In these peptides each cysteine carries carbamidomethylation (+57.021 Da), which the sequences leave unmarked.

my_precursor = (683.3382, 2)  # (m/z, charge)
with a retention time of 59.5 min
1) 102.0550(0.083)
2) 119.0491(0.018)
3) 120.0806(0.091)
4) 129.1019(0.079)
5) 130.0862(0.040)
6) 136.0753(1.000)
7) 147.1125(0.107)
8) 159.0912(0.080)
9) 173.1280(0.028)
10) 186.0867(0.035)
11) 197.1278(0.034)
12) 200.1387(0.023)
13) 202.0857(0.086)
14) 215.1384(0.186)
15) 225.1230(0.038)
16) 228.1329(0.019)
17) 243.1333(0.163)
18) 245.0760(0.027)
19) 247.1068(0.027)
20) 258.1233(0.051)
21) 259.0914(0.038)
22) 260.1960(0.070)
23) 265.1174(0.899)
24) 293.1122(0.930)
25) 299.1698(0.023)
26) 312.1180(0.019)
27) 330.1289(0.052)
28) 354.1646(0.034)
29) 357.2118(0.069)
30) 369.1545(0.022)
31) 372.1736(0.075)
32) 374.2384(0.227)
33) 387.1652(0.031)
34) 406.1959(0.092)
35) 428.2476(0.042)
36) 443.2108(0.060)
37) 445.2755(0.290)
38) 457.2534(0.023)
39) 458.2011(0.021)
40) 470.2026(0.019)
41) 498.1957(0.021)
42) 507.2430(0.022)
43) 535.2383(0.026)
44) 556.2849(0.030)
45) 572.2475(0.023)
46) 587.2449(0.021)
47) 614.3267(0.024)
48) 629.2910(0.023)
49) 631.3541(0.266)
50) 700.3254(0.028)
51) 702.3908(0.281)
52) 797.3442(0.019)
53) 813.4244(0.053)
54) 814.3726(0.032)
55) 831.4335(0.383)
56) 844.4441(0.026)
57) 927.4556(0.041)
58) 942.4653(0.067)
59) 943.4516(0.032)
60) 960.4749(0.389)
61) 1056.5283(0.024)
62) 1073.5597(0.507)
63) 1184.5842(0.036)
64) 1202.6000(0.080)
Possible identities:
* YELEEAWANLK (prob. 99%)
Modified residues: none
Elemental formula: C63H92N14O20
Intensity explained: 92%
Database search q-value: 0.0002
Protein match: Spectrin alpha chain, non-erythrocytic 1-like (LOC116308157, A0A6P8J9G7)
Observed mass: 1364.662 Da
Order taken from the database: none
Ions assigned:
102.0550 imm E
129.1019 y1-H2O
130.0862 y1-NH3
136.0753 imm Y
147.1125 y1
159.0912 imm W
186.0867 AN internal
200.1387 NL-CO internal
215.1384 EL-CO internal
225.1230 EL-H2O internal
228.1329 NL internal
243.1333 EL internal
258.1233 AW internal
259.0914 EE internal
260.1960 y2
265.1174 a2
293.1122 b2
299.1698 ANL internal
312.1180 EEA-H2O internal
330.1289 EEA internal
354.1646 ELE-H2O internal
357.2118 y3-NH3
369.1545 EAW-H2O internal
372.1736 ELE internal
374.2384 y3
387.1652 EAW internal
406.1959 b3
428.2476 y4-NH3
443.2108 LEEA internal
445.2755 y4
458.2011 EAWA internal
507.2430 a4
535.2383 b4
614.3267 y5-NH3
631.3541 y5
702.3908 y6
813.4244 y7-H2O
831.4335 y7
942.4653 y8-H2O
943.4516 y8-NH3
960.4749 y8
1056.5283 y9-NH3
1073.5597 y9
1184.5842 y10-H2O
1202.6000 y10

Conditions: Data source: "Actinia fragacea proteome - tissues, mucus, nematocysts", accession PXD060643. Species sampled: Actinia fragacea. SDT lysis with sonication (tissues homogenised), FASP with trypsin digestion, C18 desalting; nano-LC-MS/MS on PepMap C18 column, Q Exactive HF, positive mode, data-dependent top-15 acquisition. The sample: extract: SDT buffer protein extract, trypsin digest. Proteolysis was carried out with trypsin. Recorded on Q Exactive HF.